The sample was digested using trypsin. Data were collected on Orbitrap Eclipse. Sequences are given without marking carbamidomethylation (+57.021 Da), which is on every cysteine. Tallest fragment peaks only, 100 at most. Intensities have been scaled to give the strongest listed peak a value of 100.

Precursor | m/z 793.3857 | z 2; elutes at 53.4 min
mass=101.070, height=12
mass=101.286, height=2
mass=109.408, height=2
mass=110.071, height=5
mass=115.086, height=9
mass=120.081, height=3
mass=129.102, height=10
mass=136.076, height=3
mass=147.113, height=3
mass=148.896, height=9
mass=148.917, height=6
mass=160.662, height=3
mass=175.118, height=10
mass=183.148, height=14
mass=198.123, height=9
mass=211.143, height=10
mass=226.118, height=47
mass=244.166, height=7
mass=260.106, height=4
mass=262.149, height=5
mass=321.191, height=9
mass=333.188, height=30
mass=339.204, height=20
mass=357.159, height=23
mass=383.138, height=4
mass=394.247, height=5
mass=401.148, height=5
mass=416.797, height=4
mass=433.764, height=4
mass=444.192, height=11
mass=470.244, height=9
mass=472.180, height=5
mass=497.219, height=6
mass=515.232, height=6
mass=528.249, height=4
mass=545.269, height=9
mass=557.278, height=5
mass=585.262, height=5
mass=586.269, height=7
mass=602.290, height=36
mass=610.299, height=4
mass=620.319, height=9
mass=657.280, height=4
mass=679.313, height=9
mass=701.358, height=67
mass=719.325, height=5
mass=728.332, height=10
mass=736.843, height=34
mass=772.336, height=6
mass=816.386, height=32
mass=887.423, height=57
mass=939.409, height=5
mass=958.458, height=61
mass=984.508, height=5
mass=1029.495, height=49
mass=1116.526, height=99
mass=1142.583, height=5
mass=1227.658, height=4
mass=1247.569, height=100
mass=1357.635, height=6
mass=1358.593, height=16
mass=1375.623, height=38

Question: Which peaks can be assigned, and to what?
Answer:
1247.569 y13+
1116.526 y12+
701.358 y7+
958.458 y10+
887.423 y9+
1029.495 y11+
226.118 PQ internal
1375.623 y14+
602.290 y6+
736.843 y15++
816.386 y8+
333.188 y3+
357.159 PQM internal
339.204 b3+
1358.593 y14-NH3+
183.148 a2+
101.070 imm Q
444.192 PQMS internal
211.143 b2+
175.118 y1+
728.332 y15-NH3++
679.313 y14-H2O++
321.191 b3-H2O+
470.244 b4+
198.123 PQ-CO internal
545.269 y5+
586.269 PQMSAA internal
515.232 PQMSA internal
557.278 b5+
262.149 y2+
585.262 y6-NH3+
610.299 b6-H2O+
260.106 QM internal

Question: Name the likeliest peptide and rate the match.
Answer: LPQMSAAADVGPDASR
Probability: 99%

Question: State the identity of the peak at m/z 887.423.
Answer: m/z 887.423 = y9+; the last 9 residues (ADVGPDASR), charge 1+.